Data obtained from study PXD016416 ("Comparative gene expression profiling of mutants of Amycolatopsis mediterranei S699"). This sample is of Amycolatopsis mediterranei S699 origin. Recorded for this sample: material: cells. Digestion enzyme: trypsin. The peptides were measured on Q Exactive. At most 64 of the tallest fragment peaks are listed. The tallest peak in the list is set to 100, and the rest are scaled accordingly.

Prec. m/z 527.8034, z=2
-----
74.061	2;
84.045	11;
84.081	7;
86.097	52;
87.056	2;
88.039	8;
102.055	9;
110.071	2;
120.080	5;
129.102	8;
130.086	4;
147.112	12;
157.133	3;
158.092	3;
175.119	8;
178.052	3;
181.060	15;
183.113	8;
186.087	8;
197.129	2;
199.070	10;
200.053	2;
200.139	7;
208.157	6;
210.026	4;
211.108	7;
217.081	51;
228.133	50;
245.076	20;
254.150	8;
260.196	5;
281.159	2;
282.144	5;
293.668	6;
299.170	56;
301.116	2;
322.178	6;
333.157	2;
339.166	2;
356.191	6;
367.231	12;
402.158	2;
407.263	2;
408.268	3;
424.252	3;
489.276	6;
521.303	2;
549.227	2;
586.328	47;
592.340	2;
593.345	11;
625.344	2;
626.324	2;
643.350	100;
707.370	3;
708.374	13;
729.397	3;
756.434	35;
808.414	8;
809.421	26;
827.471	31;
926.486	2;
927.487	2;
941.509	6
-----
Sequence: LNALGPGGLSR - 99%
Modifications: none | Formula: C45H79N15O14 | Calculated monoisotopic mass: 1053.5931 Da | Matched intensity: 59% | Backbone bonds with an ion: 7 of 10 | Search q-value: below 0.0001 | Species: Amycolatopsis mediterranei | Precursor neutral mass: 1053.592 Da | Residues whose order the peaks leave open: G7-S10
Explained peaks: 175.119: y1 | 489.276: y5 | 586.328: y6 | 293.668: y6++ | 643.350: y7 | 322.178: y7++ | 756.434: y8 | 827.471: y9 | 941.509: y10 | 228.133: b2 | 299.170: b3 | 158.092: y1-NH3 | 625.344: y7-H2O | 626.324: y7-NH3 | 211.108: b2-NH3 | 281.159: b3-H2O | 282.144: b3-NH3 | 200.139: a2 | 186.087: int(NA) | 356.191: int(NALG) | 86.097: Imm-L/I | 87.056: Imm-N
Likely also present: DETDANFLK (2+), giving 147.112: y1 | 245.076: b2 | 260.196: y2 | 407.263: y3 | 521.303: y4 | 592.340: y5 | 707.370: y6 | 808.414: y7